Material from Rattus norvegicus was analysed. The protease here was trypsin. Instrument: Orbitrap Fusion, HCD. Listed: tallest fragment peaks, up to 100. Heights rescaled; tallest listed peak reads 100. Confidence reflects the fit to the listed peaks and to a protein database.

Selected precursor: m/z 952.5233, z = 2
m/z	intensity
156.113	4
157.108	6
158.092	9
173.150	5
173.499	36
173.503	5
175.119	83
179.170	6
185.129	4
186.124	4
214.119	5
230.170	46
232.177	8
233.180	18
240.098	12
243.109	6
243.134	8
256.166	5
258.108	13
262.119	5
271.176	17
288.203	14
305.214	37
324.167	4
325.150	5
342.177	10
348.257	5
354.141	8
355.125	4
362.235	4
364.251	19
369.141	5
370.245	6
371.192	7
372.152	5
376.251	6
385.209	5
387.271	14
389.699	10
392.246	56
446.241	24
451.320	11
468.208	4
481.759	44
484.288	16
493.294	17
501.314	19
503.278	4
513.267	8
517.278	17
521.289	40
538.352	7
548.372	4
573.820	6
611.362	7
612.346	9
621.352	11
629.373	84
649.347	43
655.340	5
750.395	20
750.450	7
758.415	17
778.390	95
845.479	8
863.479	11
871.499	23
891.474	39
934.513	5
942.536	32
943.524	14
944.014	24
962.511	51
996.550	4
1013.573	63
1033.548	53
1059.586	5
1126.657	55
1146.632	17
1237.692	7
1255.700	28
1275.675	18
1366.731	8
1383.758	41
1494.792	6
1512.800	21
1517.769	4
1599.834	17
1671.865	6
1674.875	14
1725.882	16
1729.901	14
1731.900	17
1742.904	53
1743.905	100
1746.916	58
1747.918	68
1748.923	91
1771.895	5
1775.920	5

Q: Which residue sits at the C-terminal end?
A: R, that is, arginine.

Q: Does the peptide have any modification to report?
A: Yes, as follows: a TMTpro tag on the N-terminus.

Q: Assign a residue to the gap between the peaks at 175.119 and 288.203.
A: Here the gap is 113.084, a match for leucine or isoleucine (L/I) with its residue mass of 113.084.

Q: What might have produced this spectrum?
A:
#1 [TMTpro]-SEQEIAALEQNVIR 99%

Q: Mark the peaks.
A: 157.108: y1-18; 158.092: y1-17; 175.119: y1; 185.129: int. IA; 186.124: int. NV-28; 214.119: int. NV; 240.098: int. EQ-18; 243.109: int. QN; 243.134: int. EI; 256.166: int. IAA; 258.108: int. EQ; 271.176: y2-17; 288.203: y2; 305.214: tag ion; 342.177: int. QNV; 354.141: int. EQN-18; 364.251: a1; 370.245: y3-17; 371.192: int. QEI; 372.152: int. EQN; 385.209: int. EIAA; 387.271: y3; 392.246: b1; 484.288: y4-17; 493.294: a2; 501.314: y4; 503.278: b2-18; 521.289: b2; 612.346: y5-17; 621.352: a3; 629.373: y5; 649.347: b3; 750.395: a4; 758.415: y6; 778.390: b4; 863.479: a5; 871.499: y7; 891.474: b5; 934.513: a6; 942.536: y8; 943.524: parent-18^2; 944.014: parent-17^2; 962.511: b6; 996.550: y9-17; 1013.573: y9; 1033.548: b7; 1126.657: y10; 1146.632: b8; 1237.692: y11-18; 1255.700: y11; 1275.675: b9; 1366.731: y12-17; 1383.758: y12; 1494.792: y13-18; 1512.800: y13; 1517.769: b11

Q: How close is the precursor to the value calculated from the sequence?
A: The calculated value is m/z 952.5240, and the resulting error is -0.8 ppm.

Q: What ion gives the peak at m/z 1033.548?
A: mz=1033.548; ion=b7; description=the first 7 residues (SEQEIAA), charge 1+

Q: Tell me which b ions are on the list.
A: b1, b2, b3, b4, b5, b6, b7, b8, b9 and b11.